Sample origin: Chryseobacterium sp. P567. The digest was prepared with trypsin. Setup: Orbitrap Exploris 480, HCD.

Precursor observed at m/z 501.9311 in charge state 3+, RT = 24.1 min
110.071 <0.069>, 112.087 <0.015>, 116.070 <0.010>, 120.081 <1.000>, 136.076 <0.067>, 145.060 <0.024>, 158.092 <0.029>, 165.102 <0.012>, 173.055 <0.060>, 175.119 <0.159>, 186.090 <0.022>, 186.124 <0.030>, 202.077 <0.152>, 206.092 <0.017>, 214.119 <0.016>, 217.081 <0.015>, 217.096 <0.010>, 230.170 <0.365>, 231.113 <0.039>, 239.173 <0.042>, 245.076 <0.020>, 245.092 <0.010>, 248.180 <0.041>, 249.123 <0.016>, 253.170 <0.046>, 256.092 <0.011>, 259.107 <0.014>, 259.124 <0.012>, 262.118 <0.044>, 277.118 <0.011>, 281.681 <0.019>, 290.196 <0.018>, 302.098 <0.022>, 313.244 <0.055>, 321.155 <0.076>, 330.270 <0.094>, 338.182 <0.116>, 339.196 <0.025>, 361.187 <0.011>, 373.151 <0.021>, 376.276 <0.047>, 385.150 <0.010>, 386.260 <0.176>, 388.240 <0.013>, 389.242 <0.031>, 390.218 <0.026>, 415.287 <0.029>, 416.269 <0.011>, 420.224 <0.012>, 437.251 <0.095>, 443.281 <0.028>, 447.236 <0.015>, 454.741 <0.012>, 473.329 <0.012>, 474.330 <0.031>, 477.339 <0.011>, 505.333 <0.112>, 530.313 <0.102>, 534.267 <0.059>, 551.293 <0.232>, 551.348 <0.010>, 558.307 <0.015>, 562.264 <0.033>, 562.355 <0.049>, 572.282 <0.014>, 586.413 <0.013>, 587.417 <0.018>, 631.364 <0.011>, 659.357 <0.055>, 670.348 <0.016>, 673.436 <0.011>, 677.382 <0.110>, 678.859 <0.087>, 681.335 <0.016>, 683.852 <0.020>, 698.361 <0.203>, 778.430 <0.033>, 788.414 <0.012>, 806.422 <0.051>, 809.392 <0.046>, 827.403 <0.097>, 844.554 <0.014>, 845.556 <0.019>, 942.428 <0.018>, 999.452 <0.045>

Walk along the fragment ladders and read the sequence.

The precursor appears at m/z 501.9311 with charge 3+; its neutral mass is 1502.771 Da.

From a start of water plus a proton (19.018), the y ions read from the C-terminal end:
y1 175.119: +156.101 = R
y2 338.182: +163.063 = Y
y3 437.251: +99.069 = V
y4 551.293: +114.042 = N
y5 698.361: +147.068 = F
y6 827.403: +129.042 = E
y7 942.428: +115.025 = D
y8 999.452: +57.024 = G
From the last y ion up to MH+: 504.33 = a gap that may be F + K(+229.16) (this step gives no order)

b series, read from the N-terminus, starting from a proton (1.007):
b2 505.333: +504.326 = a gap that may be F + K(+229.16) (this step gives no order)
b3 562.355: +57.022 = G
b4 677.382: +115.027 = D
b5 806.422: +129.040 = E

Partial sequence: [504.326]GDEFNVYR.

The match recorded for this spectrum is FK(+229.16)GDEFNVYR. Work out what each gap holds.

FK(+229.16) weighs 504.326, for the gap of 504.326.
Its calculated mass is 1502.772 Da, and the precursor gives 1502.771.

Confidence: near certain
Assignments:
- y1, 175.119
- y2, 338.182
- y3, 437.251
- y4, 551.293
- y5, 698.361
- y6, 827.403
- y7, 942.428
- y8, 999.452
- y9(2+), 678.859
- b2, 505.333
- b2(2+), 253.170
- b3, 562.355
- b3(2+), 281.681
- b4, 677.382
- b4(2+), 339.196
- b5, 806.422
- b7(2+), 534.267
- y1-NH3, 158.092
- y2-NH3, 321.155
- y3-NH3, 420.224
- y5-NH3, 681.335
- y6-H2O, 809.392
- y9-NH3(2+), 670.348
- b5-H2O, 788.414
- a2, 477.339
- a5, 778.430
- internal-GD-CO, 145.060
- internal-GD, 173.055
- internal-NV-CO, 186.124
- internal-NV, 214.119
- internal-DE-CO, 217.081
- internal-DE, 245.076
- internal-EF-CO, 249.123
- internal-EF-H2O, 259.107
- internal-FN, 262.118
- internal-EF, 277.118
- internal-GDE, 302.098
- internal-FNV, 361.187
- internal-K(+229.16)G, 415.287
- internal-K(+229.16)GD, 530.313
- internal-K(+229.16)GDE, 659.357
- immonium R-NH3, 112.087
- immonium F, 120.081
- immonium Y, 136.076
- cleaved tag, 230.170